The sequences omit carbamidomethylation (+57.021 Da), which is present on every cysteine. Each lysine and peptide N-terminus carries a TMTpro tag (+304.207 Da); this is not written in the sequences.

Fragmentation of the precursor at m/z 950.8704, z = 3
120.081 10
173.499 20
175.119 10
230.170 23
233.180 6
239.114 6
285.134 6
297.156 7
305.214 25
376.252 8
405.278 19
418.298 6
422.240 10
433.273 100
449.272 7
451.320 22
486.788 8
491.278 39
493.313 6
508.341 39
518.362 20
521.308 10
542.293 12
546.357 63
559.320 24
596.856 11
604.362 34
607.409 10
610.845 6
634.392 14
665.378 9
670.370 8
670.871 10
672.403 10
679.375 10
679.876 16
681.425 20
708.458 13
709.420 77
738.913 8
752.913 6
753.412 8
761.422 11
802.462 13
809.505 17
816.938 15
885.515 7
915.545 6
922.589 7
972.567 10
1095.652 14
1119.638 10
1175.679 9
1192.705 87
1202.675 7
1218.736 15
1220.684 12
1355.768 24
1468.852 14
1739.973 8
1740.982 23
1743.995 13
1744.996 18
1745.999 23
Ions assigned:
451.32 y1
508.34 y2
607.41 y3
708.46 y4
809.51 y5
922.59 y6
1218.74 y9
376.25 b1
491.28 b2
604.36 b3
802.46 b5
915.55 b6
972.57 b7
1119.64 b8
1220.68 b9
679.38 b10++
752.91 b11++
816.94 b12++
1202.68 b9-H2O
670.37 b10-H2O++
297.16 int QPA
120.08 imm F
305.21 whole tag
670.87 b10-H2O++ isotope
679.88 b10++ isotope
753.41 b11++ isotope
Suggested sequence: ADLPTLGFTHFQPAQLTTVGK
Confidence: 0.99
Modified residues: only the fixed ones; Formula: C119[13C]14H210N28[15N]4O36; Monoisotopic mass: 2849.5937 Da; Precursor error: -1.5 ppm; Bond coverage: 17 of 20; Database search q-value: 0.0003; Source protein: Adenylosuccinate lyase (Adsl, A6HSY1); Taxon: Rattus norvegicus
Likely also present: QIYPPINVLPSLSR (2+), giving y1 175.12, b2 546.36, y5 559.32, y6 672.40, b3 709.42, y8 885.52, y10 1095.65, y11 1192.71, y12 1355.77, y13 1468.85

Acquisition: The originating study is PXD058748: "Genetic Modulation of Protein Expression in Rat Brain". The analysed material came from Rattus norvegicus. The sample: material: whole brain. Digestion protease: trypsin. Fragmentation by HCD; spectra measured on Orbitrap Fusion.